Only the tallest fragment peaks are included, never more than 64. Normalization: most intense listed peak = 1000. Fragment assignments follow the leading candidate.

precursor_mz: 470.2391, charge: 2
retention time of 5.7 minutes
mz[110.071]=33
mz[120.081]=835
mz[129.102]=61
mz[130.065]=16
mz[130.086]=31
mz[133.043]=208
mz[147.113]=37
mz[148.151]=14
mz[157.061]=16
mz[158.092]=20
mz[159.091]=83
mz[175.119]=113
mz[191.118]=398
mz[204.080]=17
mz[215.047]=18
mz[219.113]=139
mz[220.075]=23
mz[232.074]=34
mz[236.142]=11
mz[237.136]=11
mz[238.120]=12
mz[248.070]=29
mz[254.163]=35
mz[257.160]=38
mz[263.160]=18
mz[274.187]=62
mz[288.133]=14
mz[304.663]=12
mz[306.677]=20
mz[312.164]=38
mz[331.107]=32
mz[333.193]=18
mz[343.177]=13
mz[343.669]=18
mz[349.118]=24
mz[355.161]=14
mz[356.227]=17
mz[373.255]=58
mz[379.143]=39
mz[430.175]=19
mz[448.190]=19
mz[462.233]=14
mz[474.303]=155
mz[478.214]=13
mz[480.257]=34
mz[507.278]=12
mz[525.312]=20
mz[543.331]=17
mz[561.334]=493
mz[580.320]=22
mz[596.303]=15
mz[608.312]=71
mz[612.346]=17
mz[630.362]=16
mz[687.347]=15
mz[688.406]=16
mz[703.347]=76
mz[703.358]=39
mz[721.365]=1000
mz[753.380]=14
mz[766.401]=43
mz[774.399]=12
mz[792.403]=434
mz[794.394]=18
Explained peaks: 175.119 is y1, 274.187 is y2, 373.255 is y3, 474.303 is y4, 561.334 is y5, 721.365 is y6, 792.403 is y7, 219.113 is b2, 379.143 is b3, 158.092 is y1-NH3, 257.160 is y2-NH3, 356.227 is y3-NH3, 703.358 is y6-H2O, 774.399 is y7-H2O, 191.118 is a2, 204.080 is internal AC(cam)-CO, 220.075 is internal C(cam)S-CO, 232.074 is internal AC(cam), 248.070 is internal C(cam)S, 331.107 is internal C(cam)ST-H2O, 349.118 is internal C(cam)ST, 120.081 is immonium F, 133.043 is immonium C(cam)
Putative peptide: FAC(cam)STVVR (confidence 99%)
PTMs: carbamidomethylation on C3
Error: -0.8 ppm
Intensity explained: 81%
Cleavages seen: 7 of 7
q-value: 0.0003
Neutral mass: 938.464 Da

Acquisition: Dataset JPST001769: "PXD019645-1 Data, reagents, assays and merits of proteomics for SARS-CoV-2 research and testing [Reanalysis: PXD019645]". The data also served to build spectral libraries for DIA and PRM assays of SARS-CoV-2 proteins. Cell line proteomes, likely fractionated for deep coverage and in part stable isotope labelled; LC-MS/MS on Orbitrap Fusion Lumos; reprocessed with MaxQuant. Proteins were proteolysed with trypsin. MS/MS acquired on Orbitrap Fusion Lumos.